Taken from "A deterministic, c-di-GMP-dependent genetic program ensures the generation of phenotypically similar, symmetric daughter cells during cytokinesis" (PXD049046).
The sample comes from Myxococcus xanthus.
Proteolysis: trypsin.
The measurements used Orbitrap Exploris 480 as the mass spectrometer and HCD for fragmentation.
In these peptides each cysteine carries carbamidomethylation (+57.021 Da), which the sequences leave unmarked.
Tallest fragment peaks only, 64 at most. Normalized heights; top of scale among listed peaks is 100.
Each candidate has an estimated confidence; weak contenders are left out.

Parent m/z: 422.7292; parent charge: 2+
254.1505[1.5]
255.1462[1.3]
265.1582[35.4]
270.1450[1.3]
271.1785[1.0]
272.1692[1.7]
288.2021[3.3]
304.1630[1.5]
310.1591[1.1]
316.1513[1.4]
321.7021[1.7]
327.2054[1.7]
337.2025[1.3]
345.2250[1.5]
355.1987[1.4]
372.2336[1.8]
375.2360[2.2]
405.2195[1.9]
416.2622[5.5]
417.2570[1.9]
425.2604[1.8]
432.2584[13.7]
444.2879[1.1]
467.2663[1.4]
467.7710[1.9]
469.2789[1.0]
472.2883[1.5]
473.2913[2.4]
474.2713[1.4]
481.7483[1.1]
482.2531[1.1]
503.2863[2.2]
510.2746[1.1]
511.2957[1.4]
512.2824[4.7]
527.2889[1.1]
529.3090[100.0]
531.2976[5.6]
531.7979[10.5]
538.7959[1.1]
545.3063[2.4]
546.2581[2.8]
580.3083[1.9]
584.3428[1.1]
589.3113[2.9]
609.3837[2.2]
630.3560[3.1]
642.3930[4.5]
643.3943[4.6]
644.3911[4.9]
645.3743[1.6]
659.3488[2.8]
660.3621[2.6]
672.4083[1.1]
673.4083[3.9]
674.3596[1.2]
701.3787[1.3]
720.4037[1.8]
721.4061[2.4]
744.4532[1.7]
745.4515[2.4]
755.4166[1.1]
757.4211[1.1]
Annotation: 288.2021 = y2+ | 375.2360 = y3+ | 432.2584 = y4+ | 529.3090 = y5+ | 265.1582 = y5++ | 642.3930 = y6+ | 321.7021 = y6++ | 757.4211 = y7+ | 316.1513 = b3+ | 271.1785 = y2-NH3+ | 511.2957 = y5-H2O+ | 512.2824 = y5-NH3+ | 355.1987 = int. IPGS
What it could be: {"SDIPGSLR": 0.99}
Error: -1.4 ppm
Matched intensity: 61%
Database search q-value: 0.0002
Precursor neutral mass: 843.444 Da